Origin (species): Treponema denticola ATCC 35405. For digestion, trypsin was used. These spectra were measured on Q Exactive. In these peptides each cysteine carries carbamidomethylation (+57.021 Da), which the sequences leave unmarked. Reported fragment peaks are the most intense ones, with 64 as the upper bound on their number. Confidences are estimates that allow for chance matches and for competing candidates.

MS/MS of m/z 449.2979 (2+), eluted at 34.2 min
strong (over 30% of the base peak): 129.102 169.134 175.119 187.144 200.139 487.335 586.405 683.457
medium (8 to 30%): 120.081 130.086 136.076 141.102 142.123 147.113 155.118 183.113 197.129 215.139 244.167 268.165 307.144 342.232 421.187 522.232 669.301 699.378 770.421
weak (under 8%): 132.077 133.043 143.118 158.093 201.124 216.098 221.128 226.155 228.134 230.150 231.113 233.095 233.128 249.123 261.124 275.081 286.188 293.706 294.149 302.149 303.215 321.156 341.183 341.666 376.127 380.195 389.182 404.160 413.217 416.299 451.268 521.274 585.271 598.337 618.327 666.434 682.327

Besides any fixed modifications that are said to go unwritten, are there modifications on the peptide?
Modifications to report: none.

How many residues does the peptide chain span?
8 residues in total.

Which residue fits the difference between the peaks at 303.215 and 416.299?
The spacing of 113.084 matches leucine or isoleucine (L/I), whose residue mass is 113.084.

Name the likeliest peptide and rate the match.
TIPVAIKR
Conf.: confident, 99%
Competing matches: none in contention

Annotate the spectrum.
175.119 → y1
303.215 → y2
416.299 → y3
487.335 → y4
586.405 → y5
293.706 → y5 2+
683.457 → y6
342.232 → y6 2+
215.139 → b2
158.093 → y1-NH3
286.188 → y2-NH3
666.434 → y6-NH3
197.129 → b2-H2O
187.144 → a2
268.165 → internal-PVA

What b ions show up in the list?
b2.

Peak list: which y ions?
y1, y2, y3, y4, y5 and y6.